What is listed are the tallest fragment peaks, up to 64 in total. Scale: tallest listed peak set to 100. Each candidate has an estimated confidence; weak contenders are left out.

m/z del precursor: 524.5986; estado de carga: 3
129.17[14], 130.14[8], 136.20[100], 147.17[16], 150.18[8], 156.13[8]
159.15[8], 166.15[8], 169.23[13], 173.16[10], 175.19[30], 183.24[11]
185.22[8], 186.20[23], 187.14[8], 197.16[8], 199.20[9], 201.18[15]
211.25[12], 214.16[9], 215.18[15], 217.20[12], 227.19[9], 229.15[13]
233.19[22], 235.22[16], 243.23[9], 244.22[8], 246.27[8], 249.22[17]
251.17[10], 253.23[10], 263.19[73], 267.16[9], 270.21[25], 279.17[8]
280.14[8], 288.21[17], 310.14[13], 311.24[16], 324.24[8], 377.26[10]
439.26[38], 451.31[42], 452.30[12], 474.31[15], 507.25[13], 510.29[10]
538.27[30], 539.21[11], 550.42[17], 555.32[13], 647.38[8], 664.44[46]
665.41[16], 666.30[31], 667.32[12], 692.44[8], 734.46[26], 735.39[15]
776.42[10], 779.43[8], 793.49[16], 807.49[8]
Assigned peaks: 136.20 -> immonium Y | 173.16 -> b2 | 175.19 -> y1 | 288.21 -> y2 | 310.14 -> b3 | 439.26 -> b4 | 451.31 -> y3 | 452.30 -> y3 isotope | 510.29 -> a5 | 538.27 -> b5 | 539.21 -> b5 isotope | 550.42 -> y4 | 647.38 -> y5-NH3 | 664.44 -> y5 | 665.41 -> y5 isotope | 666.30 -> b6 | 667.32 -> b6 isotope | 779.43 -> b7 | 793.49 -> y6
Top hit: DGHEVQLENVYIR
Match confidence: firm, 99%
Monoisotopic mass: 1570.7740 Da
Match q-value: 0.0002
Organism: Apis mellifera
Measured neutral mass: 1570.774 Da
Order not shown by the fragments: D1-G2

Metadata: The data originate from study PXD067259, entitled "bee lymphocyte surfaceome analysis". Species of origin: Apis mellifera. Sample conditions: material: hemocytes; extract: cell-surface tryptic shaving peptides. Proteins were cut into peptides with trypsin. Fragment spectra were generated by HCD and measured on Orbitrap Exploris 240. Fragments were measured at unit resolution, so match them within 0.5 m/z.